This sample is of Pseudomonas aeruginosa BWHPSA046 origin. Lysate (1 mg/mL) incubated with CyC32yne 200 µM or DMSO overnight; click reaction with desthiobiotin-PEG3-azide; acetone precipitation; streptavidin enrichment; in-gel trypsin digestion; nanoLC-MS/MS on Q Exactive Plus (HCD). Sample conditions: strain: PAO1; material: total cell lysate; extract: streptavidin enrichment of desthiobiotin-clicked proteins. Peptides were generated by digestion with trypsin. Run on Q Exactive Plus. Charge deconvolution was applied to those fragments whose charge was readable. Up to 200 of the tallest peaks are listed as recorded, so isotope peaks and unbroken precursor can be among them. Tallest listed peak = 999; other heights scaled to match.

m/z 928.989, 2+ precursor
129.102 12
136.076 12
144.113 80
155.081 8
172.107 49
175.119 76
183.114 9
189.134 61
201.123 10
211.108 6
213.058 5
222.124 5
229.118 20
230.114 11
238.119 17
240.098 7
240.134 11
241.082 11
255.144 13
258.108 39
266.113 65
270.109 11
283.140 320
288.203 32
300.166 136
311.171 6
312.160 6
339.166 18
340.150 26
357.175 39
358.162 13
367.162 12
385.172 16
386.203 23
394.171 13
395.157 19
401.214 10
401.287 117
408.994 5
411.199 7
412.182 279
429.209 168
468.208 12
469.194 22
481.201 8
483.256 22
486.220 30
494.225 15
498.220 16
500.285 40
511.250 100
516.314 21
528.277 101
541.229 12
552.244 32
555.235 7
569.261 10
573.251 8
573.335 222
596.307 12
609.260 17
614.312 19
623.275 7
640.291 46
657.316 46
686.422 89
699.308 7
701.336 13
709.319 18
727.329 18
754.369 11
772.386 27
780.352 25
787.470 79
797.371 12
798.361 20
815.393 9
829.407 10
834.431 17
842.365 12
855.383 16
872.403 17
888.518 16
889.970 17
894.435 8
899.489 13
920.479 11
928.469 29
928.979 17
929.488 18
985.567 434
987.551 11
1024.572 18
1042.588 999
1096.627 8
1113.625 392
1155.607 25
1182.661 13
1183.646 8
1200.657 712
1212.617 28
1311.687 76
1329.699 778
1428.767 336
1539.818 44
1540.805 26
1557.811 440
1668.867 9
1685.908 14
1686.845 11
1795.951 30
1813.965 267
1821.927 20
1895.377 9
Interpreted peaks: y_1 +R at 175.12, y_2 +I at 288.20, y_3 +L at 401.29, y_4 +D at 516.31, y_5 +G at 573.34, y_6 +I at 686.42, y_7 +T at 787.47, y_8 +T at 888.52, y_9 +P at 985.57, y_10 +G at 1042.59, y_11 +A at 1113.63, y_12 +S at 1200.66, y_13 +E at 1329.70, y_14 +V at 1428.77, y_15 +E at 1557.81, b_2 +K[Carbamyl]Q at 300.17, b_3 +E at 429.21, b_4 +V at 528.28, b_5 +E at 657.32, b_7 +SA at 815.39, b_8 +G at 872.40, y_10-H2O at 1024.57, y_13-H2O at 1311.69, y_16-H2O++ at 834.43, b_2-NH3 at 283.14, b_3-H2O at 411.20, b_3-NH3 at 412.18, b_4-NH3 at 511.25, b_5-NH3 at 640.29, b_6-NH3 at 727.33, b_7-H2O at 797.37, b_7-NH3 at 798.36, b_8-NH3 at 855.38, a_1 at 144.11, a_3 at 401.21, a_4 at 500.29, prec-NH3++ at 920.48, internal GP at 155.08, internal EV-CO at 201.12, internal EV-H2O at 211.11, internal EV at 229.12, internal QE-CO at 230.11, internal QE-H2O at 240.10, internal QE at 258.11, internal QEV-H2O at 339.17, internal EVE-H2O at 340.15, internal QEV at 357.18, internal EVE at 358.16, internal QEVE at 486.22
Candidate peptides:
  K[Carbamyl]QEVESAGPTTIGDLIR [0.90]
Modifications: carbamylation on K1
Chemical formula: C78H133N23O29
Organism: Pseudomonas aeruginosa
Neutral mass: 1855.963 Da